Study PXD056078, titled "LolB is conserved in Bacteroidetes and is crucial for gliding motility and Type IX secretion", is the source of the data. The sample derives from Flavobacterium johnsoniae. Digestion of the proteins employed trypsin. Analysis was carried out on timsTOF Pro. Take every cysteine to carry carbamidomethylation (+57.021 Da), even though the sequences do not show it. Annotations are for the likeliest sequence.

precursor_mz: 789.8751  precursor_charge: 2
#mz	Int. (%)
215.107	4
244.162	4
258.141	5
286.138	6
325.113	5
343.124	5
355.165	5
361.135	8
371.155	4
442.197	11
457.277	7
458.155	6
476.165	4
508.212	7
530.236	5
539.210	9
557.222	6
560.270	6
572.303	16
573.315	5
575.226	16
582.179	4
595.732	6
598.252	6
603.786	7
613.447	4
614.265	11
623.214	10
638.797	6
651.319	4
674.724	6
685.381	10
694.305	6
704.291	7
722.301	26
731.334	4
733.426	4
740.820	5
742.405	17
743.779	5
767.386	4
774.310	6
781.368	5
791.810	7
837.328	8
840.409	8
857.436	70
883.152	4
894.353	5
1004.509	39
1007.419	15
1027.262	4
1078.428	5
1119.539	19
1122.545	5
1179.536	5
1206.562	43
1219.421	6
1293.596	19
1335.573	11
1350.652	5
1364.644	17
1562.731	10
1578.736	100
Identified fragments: {"y2": 244.162, "a3": 258.141, "b3": 286.138, "b4-18": 355.165, "int DASS": 361.135, "b5-18": 442.197, "y4": 457.277, "b6-18": 557.222, "y10(2+)": 560.270, "y5": 572.303, "b6": 575.226, "y11(2+)": 603.786, "y12-17(2+)": 638.797, "y6": 685.381, "a7": 694.305, "b7-18": 704.291, "b7": 722.301, "y14-18(2+)": 731.334, "y7": 742.405, "prec-17(2+)": 781.368, "b8": 837.328, "y8-17": 840.409, "y8": 857.436, "b9": 894.353, "y9": 1004.509, "b10": 1007.419, "y10": 1119.539, "y11": 1206.562, "y12": 1293.596, "b13": 1335.573, "y13": 1364.644, "prec": 1578.736}
Possible peptides:
1. VDASSDFN(deam)GIDNVPK: almost certain
Modified residues: deamidation on N8
Chemical formula: C67H103N17O27
Monoisotopic mass: 1577.7209 Da
Explained intensity: 75%
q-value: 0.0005
Protein: Glucosamine-6-phosphate deaminase (nagB, A0A1M5IBR7)
Taxon: Flavobacterium johnsoniae
Neutral mass: 1577.736 Da